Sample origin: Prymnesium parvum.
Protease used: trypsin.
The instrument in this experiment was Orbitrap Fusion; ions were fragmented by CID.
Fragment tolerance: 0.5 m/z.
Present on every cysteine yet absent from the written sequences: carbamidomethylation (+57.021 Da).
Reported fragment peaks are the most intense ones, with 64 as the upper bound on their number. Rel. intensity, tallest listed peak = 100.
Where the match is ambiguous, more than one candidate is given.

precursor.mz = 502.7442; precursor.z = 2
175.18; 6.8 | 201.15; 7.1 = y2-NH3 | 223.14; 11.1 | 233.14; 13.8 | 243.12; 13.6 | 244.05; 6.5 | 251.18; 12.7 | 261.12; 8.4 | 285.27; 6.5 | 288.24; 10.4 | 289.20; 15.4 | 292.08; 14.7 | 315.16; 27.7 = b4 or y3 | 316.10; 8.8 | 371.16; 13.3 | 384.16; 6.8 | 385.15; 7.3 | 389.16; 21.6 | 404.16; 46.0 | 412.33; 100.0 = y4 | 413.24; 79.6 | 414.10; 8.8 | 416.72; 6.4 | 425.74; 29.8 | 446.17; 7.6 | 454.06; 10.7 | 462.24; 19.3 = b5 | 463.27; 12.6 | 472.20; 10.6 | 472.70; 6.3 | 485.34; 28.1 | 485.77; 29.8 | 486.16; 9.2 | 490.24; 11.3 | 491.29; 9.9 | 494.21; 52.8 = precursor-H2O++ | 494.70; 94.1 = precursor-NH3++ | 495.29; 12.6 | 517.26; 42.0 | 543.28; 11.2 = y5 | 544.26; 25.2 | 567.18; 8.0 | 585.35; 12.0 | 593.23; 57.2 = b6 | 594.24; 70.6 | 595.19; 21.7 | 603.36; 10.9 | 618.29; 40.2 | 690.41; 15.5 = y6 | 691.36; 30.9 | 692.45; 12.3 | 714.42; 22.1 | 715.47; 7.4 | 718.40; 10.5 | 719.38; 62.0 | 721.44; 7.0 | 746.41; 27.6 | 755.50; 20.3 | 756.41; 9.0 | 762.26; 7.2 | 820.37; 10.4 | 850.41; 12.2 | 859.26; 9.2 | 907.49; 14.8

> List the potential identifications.
GGAEFMPPAK
Chance of being right: 99%

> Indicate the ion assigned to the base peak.
m/z 412.33, ion y4, the last 4 residues (PPAK), charge 1+.